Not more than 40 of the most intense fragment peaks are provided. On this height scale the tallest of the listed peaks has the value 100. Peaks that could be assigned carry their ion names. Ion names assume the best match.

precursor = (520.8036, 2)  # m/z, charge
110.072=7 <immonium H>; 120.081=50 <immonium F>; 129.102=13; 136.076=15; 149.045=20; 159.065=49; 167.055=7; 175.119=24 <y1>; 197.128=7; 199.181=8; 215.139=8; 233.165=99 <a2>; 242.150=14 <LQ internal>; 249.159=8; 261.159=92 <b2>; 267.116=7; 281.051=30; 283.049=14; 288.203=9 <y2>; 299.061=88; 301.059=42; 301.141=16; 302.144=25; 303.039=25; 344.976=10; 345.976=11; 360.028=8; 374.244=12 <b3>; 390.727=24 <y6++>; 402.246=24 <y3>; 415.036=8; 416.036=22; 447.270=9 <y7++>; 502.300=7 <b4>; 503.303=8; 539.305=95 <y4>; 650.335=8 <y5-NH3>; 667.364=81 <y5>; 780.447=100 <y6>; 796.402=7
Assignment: FLLQHNIR 0.99
Molecular formula: C48H77N15O11 | Matched intensity: 59% | Protein's organism: Homo sapiens | Observed mass: 1039.593 Da

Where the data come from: Sample source (organism): Homo sapiens. Tandem mass spectra were obtained by HCD.